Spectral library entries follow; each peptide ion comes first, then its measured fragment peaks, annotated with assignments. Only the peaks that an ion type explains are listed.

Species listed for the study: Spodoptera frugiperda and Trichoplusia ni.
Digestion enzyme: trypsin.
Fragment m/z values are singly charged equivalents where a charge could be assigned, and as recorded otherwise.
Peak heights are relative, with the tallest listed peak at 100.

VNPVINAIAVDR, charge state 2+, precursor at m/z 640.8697
(175.119 68) <y1>
(186.123 8) <a2>
(197.092 15) <b2-NH3>
(214.119 39) <b2>
(294.146 12) <b3-NH3>
(299.172 9) <internal-INA>
(310.212 11) <internal-PVI>
(311.171 17) <b3>
(460.252 19) <y4>
(495.295 7) <internal-PVINA>
(573.335 19) <y5>
(644.372 21) <y6>
(758.415 64) <y7>
(871.499 100) <y8>
(970.569 23) <y9>
(1067.625 10) <y10>
Estimated confidence: 99%

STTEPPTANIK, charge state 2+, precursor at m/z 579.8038
(129.102 11) <y1-H2O>
(130.086 6) <y1-NH3>
(147.113 8) <y1>
(158.092 3) <internal-AN-CO>
(161.092 10) <a2>
(171.076 17) <b2-H2O>
(181.097 3) <internal-PT-H2O>
(185.092 8) <internal-TT-H2O>
(186.087 3) <internal-AN>
(189.087 12) <b2>
(199.107 2) <internal-PT>
(203.103 9) <internal-TT>
(209.092 3) <internal-EP-H2O>
(213.087 9) <internal-TE-H2O>
(227.102 3) <internal-EP>
(231.097 9) <internal-TE>
(272.124 22) <b3-H2O>
(296.161 2) <internal-PPT>
(367.199 3) <internal-PPTA>
(374.240 4) <y3>
(384.189 3) <internal-PTAN>
(401.166 4) <b4-H2O>
(445.277 4) <y4>
(481.241 10) <internal-PPTAN>
(497.273 3) <internal-PTANI>
(546.325 3) <y5>
(594.324 9) <internal-PPTANI>
(643.378 26) <y6>
(722.416 7) <y7-H2O>
(740.430 100) <y7>
Estimated confidence: 99%

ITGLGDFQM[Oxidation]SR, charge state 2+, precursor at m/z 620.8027
(120.081 73) <immonium F>
(143.118 37) <internal-GL-CO>
(158.092 7) <y1-NH3>
(159.077 13) <internal-TG>
(171.113 18) <internal-GL>
(175.119 28) <y1>
(187.144 71) <a2>
(197.128 27) <b2-H2O>
(215.139 39) <b2>
(228.134 8) <internal-GLG>
(235.106 8) <internal-DF-CO>
(244.166 81) <a3>
(254.150 81) <b3-H2O>
(262.151 13) <y2>
(263.103 8) <internal-DF>
(272.160 24) <b3>
(329.181 6) <internal-TGLG>
(345.189 6) <y3-CH4SO>
(409.185 12) <y3>
(473.247 10) <y4-CH4SO>
(537.245 15) <y4>
(684.313 40) <y5>
(735.341 18) <y6-CH4SO>
(792.362 100) <y7-CH4SO>
(799.335 14) <y6>
(856.354 61) <y7>
(905.448 14) <y8-CH4SO>
(962.468 90) <y9-CH4SO>
(969.444 10) <y8>
(1026.469 33) <y9>
(1063.517 31) <y10-CH4SO>
(1127.519 12) <y10>
Estimated confidence: 99%

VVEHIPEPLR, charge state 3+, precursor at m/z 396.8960
(110.072 34) <immonium H>
(158.092 4) <y1-NH3>
(171.149 21) <a2>
(175.119 31) <y1>
(183.149 5) <internal-IP-CO>
(193.132 3) <y3(2+)>
(199.108 7) <internal-PE-CO>
(199.144 4) <b2>
(211.144 4) <internal-IP>
(223.155 15) <internal-HI-CO>
(227.103 6) <internal-PE>
(239.114 2) <internal-EH-CO>
(249.098 23) <internal-EH-H2O>
(251.150 10) <internal-HI>
(267.109 37) <internal-EH>
(271.176 3) <y2-NH3>
(288.203 4) <y2>
(348.166 5) <internal-VEH-H2O>
(362.182 4) <internal-EHI-H2O>
(366.177 33) <internal-VEH>
(368.228 12) <y3-NH3>
(380.193 13) <internal-EHI>
(385.256 50) <y3>
(437.250 7) <a4>
(465.246 9) <b4>
(479.262 5) <internal-VEHI>
(496.287 4) <y4-H2O>
(514.298 6) <y4>
(550.331 2) <a5>
(578.331 3) <b5>
(593.341 2) <y5-H2O>
(594.328 3) <y5-NH3>
(611.351 100) <y5>
(724.435 16) <y6>
(861.493 6) <y7>
Estimated confidence: 99%